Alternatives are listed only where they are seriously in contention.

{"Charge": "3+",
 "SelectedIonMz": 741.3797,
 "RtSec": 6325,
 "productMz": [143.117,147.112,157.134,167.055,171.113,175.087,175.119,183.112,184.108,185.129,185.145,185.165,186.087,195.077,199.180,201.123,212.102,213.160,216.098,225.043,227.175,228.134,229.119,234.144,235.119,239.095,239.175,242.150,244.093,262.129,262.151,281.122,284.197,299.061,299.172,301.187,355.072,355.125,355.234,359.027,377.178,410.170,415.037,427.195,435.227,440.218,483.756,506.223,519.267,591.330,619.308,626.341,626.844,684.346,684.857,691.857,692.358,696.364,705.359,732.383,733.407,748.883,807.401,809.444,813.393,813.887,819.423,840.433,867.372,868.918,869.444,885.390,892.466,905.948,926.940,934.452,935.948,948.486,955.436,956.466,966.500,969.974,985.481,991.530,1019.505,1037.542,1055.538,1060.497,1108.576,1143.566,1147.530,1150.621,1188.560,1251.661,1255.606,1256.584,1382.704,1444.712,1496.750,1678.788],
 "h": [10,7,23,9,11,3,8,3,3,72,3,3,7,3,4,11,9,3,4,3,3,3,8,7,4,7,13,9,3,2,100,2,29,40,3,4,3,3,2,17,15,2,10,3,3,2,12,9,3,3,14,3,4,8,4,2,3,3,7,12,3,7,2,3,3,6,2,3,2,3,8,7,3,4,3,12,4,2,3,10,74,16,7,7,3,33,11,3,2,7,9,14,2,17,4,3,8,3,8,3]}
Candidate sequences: {"IAVAGGQENMTLAPHLLEN[Deamidated]SR": 0.99}
Explained intensity: 66%; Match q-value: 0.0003; Order taken from the database: I1-A2, G6-Q7
Peak annotations: 143.117 = internal AV-CO | 157.134 = a2 | 171.113 = internal AV | 175.119 = y1 | 185.129 = b2 | 186.087 = internal GQ | 199.180 = internal LL-CO | 216.098 = internal EN-CO | 227.175 = internal LL | 228.134 = internal VAG | 235.119 = internal PH | 242.150 = internal AVA | 244.093 = internal EN | 262.151 = y2 | 284.197 = b3 | 299.172 = internal AVAG | 355.234 = b4 | 377.178 = y3 | 435.227 = y7^2 | 483.756 = y8^2 | 506.223 = y4 | 519.267 = y9^2 | 619.308 = y5 | 626.341 = y11^2 | 626.844 = y11^2 13C | 691.857 = y12^2 | 692.358 = y12^2 13C | 705.359 = internal PHLLEN[Deamidated] | 732.383 = y6 | 748.883 = y13^2 | 813.393 = y14^2 | 840.433 = b9 | 868.918 = y15-NH3^2 | 869.444 = y7 | 905.948 = y16^2 | 934.452 = y17^2 | 948.486 = y8-H2O | 966.500 = y8 | 969.974 = y18^2 | 1019.505 = y19^2 | 1037.542 = y9 | 1150.621 = y10 | 1251.661 = y11 | 1382.704 = y12 | 1496.750 = y13

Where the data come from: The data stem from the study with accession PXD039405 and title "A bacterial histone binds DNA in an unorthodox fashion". Sample details: organism: Bdellovibrio bacteriovorus; material: cells; extract: whole cell extract; method: Q Exactive, HCD, 120 min gradient. Digestion of the proteins employed trypsin. Fragmentation = HCD.